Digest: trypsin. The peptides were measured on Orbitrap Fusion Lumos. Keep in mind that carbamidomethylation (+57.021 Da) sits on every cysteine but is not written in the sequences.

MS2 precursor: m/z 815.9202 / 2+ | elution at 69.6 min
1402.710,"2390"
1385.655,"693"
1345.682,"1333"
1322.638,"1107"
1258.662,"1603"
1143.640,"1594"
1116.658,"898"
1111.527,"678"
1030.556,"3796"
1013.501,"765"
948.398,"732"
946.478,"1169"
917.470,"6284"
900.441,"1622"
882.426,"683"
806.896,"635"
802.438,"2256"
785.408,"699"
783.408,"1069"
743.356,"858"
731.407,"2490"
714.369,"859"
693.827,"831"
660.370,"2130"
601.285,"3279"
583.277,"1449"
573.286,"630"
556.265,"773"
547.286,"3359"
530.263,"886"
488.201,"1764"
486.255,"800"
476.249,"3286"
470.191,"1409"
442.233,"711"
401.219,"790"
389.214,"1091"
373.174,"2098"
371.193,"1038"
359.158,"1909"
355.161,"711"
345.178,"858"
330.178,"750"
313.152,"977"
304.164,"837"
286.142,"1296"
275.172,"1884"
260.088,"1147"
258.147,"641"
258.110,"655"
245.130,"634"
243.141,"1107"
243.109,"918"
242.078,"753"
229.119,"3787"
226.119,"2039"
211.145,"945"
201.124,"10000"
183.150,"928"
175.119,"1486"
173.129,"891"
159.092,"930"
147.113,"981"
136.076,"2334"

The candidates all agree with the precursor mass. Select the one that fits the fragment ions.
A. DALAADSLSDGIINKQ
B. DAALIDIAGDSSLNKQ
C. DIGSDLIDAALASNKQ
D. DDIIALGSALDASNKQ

Select C (DIGSDLIDAALASNKQ). How many b and y ions does each candidate match? 4 for A, 4 for B, 19 for C and 5 for D.

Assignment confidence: almost certain
Fragment ions: 201.124 is a2, 229.119 is b2, 242.078 is int. GSD-H2O, 258.110 is int. DAA, 258.147 is a3, 260.088 is int. GSD, 275.172 is y2, 286.142 is b3, 330.178 is int. SNK, 345.178 is a4, 355.161 is b4-H2O, 371.193 is int. IDAA, 373.174 is b4, 389.214 is y3, 470.191 is b5-H2O, 476.249 is y4, 488.201 is b5, 530.263 is y5-NH3, 547.286 is y5, 573.286 is a6, 583.277 is b6-H2O, 601.285 is b6, 660.370 is y6, 714.369 is b7, 731.407 is y7, 802.438 is y8, 882.426 is b9-H2O, 900.441 is b9, 917.470 is y9, 1030.556 is y10, 1143.640 is y11, 1258.662 is y12, 1402.710 is y14